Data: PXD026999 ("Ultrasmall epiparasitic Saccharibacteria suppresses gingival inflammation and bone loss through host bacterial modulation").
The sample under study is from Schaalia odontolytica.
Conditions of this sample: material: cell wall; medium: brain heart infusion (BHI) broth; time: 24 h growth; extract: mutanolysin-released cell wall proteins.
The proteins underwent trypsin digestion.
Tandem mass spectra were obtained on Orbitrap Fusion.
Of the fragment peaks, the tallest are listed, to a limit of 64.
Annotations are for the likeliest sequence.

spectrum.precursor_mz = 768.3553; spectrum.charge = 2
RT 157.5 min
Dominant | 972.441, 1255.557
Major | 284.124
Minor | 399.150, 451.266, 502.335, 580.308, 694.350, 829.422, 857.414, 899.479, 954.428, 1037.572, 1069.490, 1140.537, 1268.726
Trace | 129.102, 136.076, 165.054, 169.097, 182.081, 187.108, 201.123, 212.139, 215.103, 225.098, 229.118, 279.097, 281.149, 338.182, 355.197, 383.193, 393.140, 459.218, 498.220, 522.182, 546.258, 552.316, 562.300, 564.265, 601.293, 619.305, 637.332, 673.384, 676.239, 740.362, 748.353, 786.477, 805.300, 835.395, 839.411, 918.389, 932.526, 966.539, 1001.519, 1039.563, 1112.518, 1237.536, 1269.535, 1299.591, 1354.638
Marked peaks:
182.081 y1
281.149 y2
564.265 y5
225.098 b2
338.182 b3
451.266 b4
580.308 b5
637.332 b6
694.350 b7
857.414 b8
972.441 b9
1069.490 b10
1140.537 b11
1255.557 b12
1354.638 b13
546.258 y5-H2O
562.300 b5-H2O
839.411 b8-H2O
954.428 b9-H2O
552.316 a5
829.422 a8
169.097 internal-PA
187.108 internal-DV-CO
201.123 internal-SI
215.103 internal-DV
279.097 internal-YD
284.124 internal-DPA
383.193 internal-PADV
393.140 internal-GGYD
399.150 internal-DPAD
136.076 Imm-Y
Sequences that fit:
1) HSILEGGYDPADVY - 99%
Modifications: none | Molecular formula: C69H98N16O24 | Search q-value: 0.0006 | Neutral mass: 1534.696 Da | Cleavage: one end was not made by the enzyme